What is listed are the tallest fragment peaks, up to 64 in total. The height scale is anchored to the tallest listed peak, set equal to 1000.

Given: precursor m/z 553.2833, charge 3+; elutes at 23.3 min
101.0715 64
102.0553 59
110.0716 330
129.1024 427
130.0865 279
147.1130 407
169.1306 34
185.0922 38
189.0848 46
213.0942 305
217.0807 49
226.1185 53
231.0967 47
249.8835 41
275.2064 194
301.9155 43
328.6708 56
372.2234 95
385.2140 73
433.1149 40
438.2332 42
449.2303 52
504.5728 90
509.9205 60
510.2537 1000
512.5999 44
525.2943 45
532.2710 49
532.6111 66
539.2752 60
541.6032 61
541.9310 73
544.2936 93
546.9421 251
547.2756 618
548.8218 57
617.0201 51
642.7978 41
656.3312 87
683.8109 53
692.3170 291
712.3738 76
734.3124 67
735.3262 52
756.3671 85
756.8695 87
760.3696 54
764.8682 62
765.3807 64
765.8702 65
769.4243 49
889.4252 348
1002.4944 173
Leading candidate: NSMRATVELHEDKK (high)
Modified residues: none | Formula: C68H116N22O24S | Calculated monoisotopic mass: 1656.8254 Da | Mass error: +1.6 ppm | Bond coverage: 5 of 13 | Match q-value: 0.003 | Organism: Mus musculus | Residues whose order the peaks leave open: N1-V7, H10-D12
What each peak is:
precursor-H2O+++: 547.28
y1-H2O+: 129.10
y1+: 147.11
b8+: 889.43
Imm-H: 110.07
b12++: 692.32
y1-NH3+: 130.09
y2+: 275.21
b9+: 1002.49
y3-H2O+: 372.22
b13++ isotope: 756.87
y5+: 656.33
b13++: 756.37
y6++: 385.21
Imm-E: 102.06
y5++: 328.67
b7+: 760.37
b12-NH3++: 683.81
y6+: 769.42

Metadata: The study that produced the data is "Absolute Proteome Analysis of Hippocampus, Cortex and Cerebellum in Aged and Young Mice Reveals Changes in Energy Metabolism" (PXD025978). The specimen is from Mus musculus. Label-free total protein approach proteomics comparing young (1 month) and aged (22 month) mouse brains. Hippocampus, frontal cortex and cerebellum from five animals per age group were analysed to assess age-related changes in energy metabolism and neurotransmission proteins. Sample details: strain: C57BL/10J; extract: SDS lysate, MED FASP LysC and trypsin digest. For digestion, trypsin was used. Data were collected with HCD fragmentation on Q Exactive HF.